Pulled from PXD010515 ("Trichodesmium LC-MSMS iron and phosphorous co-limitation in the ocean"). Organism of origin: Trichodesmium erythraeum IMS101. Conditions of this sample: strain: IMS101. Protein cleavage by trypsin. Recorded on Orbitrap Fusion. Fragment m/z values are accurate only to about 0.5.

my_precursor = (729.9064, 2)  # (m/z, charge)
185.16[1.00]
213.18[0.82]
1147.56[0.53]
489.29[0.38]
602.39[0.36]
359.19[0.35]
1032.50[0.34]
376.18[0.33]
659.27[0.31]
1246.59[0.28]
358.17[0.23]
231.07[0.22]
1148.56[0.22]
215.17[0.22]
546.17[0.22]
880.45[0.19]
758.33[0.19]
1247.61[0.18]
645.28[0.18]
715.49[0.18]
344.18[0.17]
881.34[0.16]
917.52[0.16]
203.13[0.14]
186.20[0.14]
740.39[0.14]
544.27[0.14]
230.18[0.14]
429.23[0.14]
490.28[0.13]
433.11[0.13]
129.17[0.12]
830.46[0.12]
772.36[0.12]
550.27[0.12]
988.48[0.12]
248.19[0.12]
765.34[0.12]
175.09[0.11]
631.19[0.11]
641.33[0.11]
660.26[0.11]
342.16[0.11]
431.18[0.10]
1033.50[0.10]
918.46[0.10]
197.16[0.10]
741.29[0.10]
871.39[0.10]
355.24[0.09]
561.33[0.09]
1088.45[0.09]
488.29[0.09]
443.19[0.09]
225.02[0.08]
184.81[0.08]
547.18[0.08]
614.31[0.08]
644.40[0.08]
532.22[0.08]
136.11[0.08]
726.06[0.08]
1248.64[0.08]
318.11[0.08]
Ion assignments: y2 +TK at 248.19, y3 +Q at 376.18, y4 +I at 489.29, y5 +L at 602.39, y6 +L at 715.49, y7 +D at 830.46, y8 +S at 917.52, y9 +D at 1032.50, y10 +D at 1147.56, y11 +V at 1246.59, b2 +VL at 213.18, y1-H2O at 129.17, y2-H2O at 230.18, y3-NH3 at 359.19, a2 at 185.16, y3-H2O or y6++ at 358.17, y4 isotope at 490.28, y8 isotope at 918.46, y9 isotope at 1033.50, y10 isotope at 1148.56, y11 isotope at 1247.61
Putative peptide: VLVDDSDLLIQTK
Assignment confidence: 99%
Modifications: none | Monoisotopic mass: 1457.7977 Da | Mass error: +0.4 ppm | Matched intensity: 54% | Source protein: PBS lyase HEAT-like repeat (Tery_0990, Q117F4) | Measured neutral mass: 1457.798 Da